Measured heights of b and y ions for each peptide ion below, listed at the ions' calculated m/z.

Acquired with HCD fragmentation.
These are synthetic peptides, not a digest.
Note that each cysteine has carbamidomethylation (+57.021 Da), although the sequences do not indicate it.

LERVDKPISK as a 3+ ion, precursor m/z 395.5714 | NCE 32
147.113 25 y1
200.121 1 b3^2
222.644 50 y4^2
234.145 100 y2
243.134 7 b2
286.692 2 y5^2
307.169 1 b5^2
344.205 1 y6^2
347.229 26 y3
399.235 20 b3
419.743 15 b7^2
444.282 53 y4
471.790 9 y8^2
476.285 3 b8^2
498.303 6 b4
519.801 3 b9^2
536.311 52 y9^2
572.377 6 y5
613.330 64 b5
687.404 2 y6
741.425 42 b6
786.472 1 y7
838.478 11 b7

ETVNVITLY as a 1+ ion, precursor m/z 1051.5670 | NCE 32
182.081 2 y1
231.098 12 b2
295.165 8 y2
330.166 16 b3
444.209 76 b4
543.277 100 b5
656.361 17 b6
757.409 11 b7
870.493 4 b8

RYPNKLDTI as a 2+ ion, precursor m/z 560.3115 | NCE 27
132.102 6 y1
233.150 35 y2
320.172 22 b2
348.177 8 y3
386.727 21 b6^2
444.240 100 b7^2
461.261 2 y4
494.764 71 b8^2
531.267 19 b4
589.356 4 y5
659.362 43 b5
772.446 48 b6
800.451 9 y7
887.473 45 b7
963.515 4 y8
988.521 3 b8

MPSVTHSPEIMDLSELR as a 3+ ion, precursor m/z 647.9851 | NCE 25
288.203 12 y2
432.218 12 y7^2
483.721 28 b9^2
504.278 28 y4
540.263 32 b10^2
601.808 28 y10^2
605.783 12 b11^2
617.362 24 y5
663.297 32 b12^2
732.389 56 y6
740.340 12 b7
764.377 8 y13^2
857.427 44 y15^2
863.429 44 y7
905.954 100 y16^2
966.435 16 b9
976.513 16 y8
1079.519 16 b10
1202.609 8 y10

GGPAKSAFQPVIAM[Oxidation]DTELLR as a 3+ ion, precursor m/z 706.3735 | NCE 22
175.119 18 y1
212.103 2 b3
283.140 4 b4
288.203 9 y2
358.690 3 b8^2
401.287 8 y3
411.235 5 b5
422.719 35 b9^2
447.223 7 y7^2
471.246 48 b10^2
482.742 18 y8^2
498.267 4 b6
520.780 75 b11^2
530.330 6 y4
539.284 32 y9^2
569.304 7 b7
577.322 36 b12^2
612.840 18 b13^2
631.377 10 y5
637.345 100 y11^2
686.358 8 b14^2
701.374 7 y12^2
716.373 19 b8
743.872 4 b15^2
746.404 22 y6
794.395 4 b16^2
844.431 98 b9
853.943 1 y15^2
858.917 4 b17^2
893.440 39 y7
915.459 4 b18^2
964.477 78 y8
972.001 6 b19^2
1040.552 27 b11
1077.561 76 y9
1153.636 9 b12
1176.629 5 y10
1224.674 2 b13
1273.682 24 y11

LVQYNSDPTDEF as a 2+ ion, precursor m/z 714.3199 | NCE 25
166.086 81 y1
213.160 19 b2
295.129 15 y2
341.218 58 b3
410.156 8 y3
504.282 15 b4
511.203 2 y4
608.256 100 y5
618.325 21 b5
705.357 29 b6
723.283 13 y6
810.315 3 y7
820.384 63 b7
924.358 4 y8
1018.484 17 b9
1087.422 7 y9
1133.511 30 b10
1262.554 17 b11

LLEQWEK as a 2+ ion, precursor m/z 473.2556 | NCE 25
147.113 7 y1
227.175 27 b2
276.155 3 y2
356.218 2 b3
416.714 4 y6^2
462.235 8 y3
590.293 11 y4
719.336 100 y5
832.420 38 y6

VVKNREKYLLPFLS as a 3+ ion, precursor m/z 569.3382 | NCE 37
106.050 62 y1
199.144 45 b2
219.134 91 y2
427.764 4 b7^2
463.255 11 y4
509.296 24 b8^2
565.838 50 b9^2
597.383 8 b5
622.380 100 b10^2
670.906 34 b11^2
726.426 11 b6
744.440 59 b12^2
854.521 9 b7
1017.584 12 b8
1130.668 27 b9
1243.752 35 b10

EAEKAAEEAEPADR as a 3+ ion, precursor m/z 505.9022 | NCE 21
175.119 2 y1
201.087 10 b2
229.622 39 y4^2
290.146 2 y2
294.143 1 y5^2
329.661 3 y6^2
330.130 3 b3
361.183 3 y3
394.183 1 y7^2
429.696 4 b8^2
458.236 100 y4
465.214 6 b9^2
494.223 1 y9^2
529.262 2 b5
529.735 6 b10^2
587.278 16 y5
593.789 1 y11^2
600.299 3 b6
658.315 14 y6
729.341 4 b7
787.358 2 y7
858.384 5 b8
929.421 6 b9
1058.464 4 b10